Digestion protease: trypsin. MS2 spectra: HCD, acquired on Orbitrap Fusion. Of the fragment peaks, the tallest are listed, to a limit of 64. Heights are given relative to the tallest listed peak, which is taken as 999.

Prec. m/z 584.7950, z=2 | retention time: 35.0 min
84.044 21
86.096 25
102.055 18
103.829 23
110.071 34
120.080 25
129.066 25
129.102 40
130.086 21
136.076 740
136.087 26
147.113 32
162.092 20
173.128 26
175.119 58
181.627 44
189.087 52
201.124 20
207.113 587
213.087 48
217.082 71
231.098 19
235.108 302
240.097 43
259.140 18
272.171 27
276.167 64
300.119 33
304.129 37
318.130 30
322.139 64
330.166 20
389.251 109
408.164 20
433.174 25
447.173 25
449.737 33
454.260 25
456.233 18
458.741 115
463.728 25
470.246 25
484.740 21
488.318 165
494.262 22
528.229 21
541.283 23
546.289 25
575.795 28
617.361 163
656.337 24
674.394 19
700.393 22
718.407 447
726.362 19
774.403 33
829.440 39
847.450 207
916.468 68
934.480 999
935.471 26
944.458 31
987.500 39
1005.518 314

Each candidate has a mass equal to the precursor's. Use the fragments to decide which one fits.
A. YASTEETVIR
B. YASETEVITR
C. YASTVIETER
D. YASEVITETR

B.

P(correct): 99%
Fragment assignments: 84.044 immonium E-18, 86.096 immonium L/I, 102.055 immonium E, 136.076 immonium Y, 175.119 y1, 189.087 internal SE-28, 207.113 a2, 213.087 internal ET-18, 217.082 internal SE, 231.098 internal ET, 235.108 b2, 259.140 y2-17, 276.167 y2, 300.119 internal SET-18, 304.129 b3-18, 318.130 internal SET, 322.139 b3, 330.166 internal TEV, 389.251 y3, 433.174 b4-18, 447.173 internal SETE, 458.741 y8-18^2+, 488.318 y4, 494.262 y9-18^2+, 575.795 parent-18^2+, 617.361 y5, 700.393 y6-18, 718.407 y6, 829.440 y7-18, 847.450 y7, 916.468 y8-18, 934.480 y8, 987.500 y9-18, 1005.518 y9